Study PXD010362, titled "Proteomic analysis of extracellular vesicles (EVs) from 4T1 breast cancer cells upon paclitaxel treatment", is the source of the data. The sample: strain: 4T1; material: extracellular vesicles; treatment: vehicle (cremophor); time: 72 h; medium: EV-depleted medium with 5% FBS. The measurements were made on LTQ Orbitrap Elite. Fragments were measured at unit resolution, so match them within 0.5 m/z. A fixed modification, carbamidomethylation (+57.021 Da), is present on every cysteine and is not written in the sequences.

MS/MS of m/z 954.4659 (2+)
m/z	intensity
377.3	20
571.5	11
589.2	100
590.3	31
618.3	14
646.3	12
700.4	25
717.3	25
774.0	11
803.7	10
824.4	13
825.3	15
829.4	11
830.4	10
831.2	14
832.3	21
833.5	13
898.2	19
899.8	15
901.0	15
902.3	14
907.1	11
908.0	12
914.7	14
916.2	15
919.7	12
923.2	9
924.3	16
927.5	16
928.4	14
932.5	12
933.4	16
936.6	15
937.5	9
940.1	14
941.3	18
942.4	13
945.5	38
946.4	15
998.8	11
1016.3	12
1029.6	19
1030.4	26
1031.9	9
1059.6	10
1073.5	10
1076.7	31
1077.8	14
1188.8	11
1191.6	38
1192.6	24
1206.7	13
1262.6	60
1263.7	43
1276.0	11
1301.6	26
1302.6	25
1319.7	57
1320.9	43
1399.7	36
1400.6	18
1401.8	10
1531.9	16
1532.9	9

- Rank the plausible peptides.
  1) IGDM[Oxidation]RIMENNLESELK, almost certain

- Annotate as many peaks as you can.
  589.2 -> b5, 590.3 -> b5 iso1, 700.4 -> y6-H2O, 832.3 -> y7, 898.2 -> y15++, 945.5 -> p-H2O++, 1076.7 -> b9, 1077.8 -> b9 iso1, 1206.7 -> y10, 1301.6 -> y11-H2O, 1302.6 -> y11-H2O iso1, 1319.7 -> y11, 1320.9 -> y11 iso1